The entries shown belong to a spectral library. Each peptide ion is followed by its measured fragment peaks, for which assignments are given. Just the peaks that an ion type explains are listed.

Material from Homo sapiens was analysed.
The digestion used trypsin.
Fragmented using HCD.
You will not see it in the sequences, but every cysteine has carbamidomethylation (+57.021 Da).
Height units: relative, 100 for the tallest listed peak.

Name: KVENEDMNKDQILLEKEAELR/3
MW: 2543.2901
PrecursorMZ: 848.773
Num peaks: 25
175.12 33 y1
228.17 12 b2
244.09 22 internal EN
288.20 63 y2
357.21 12 b3
488.28 34 y4
550.82 15 y9^2
600.30 11 b5
602.28 12 b10^2
617.33 35 y5
666.30 14 b11^2
666.80 14 b11^2 iso1
715.33 13 b6
745.42 59 y6
846.37 11 b7
874.46 84 y7
960.40 16 b8
987.55 100 y8
1100.63 96 y9
1150.57 14 y19-NH3^2
1159.07 13 y19^2
1159.58 20 y19^2 iso1
1213.72 23 y10
1341.78 17 y11
1456.79 23 y12
Assignment confidence: 99%

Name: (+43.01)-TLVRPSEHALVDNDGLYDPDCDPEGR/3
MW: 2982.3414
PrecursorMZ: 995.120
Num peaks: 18
232.14 18 y2
458.24 70 y4
473.19 5 y8^2
482.25 76 b8^2
517.77 39 b9^2
574.32 20 b10^2
623.85 5 b11^2
681.35 6 b12^2
681.85 9 b12^2 iso1
733.30 8 y6
824.41 23 b15^2
826.44 32 b7
945.37 100 y8
963.49 8 b8
1060.40 9 y9
1061.40 9 y9 iso1
1223.45 10 y10
1393.55 5 y12
Assignment confidence: 99%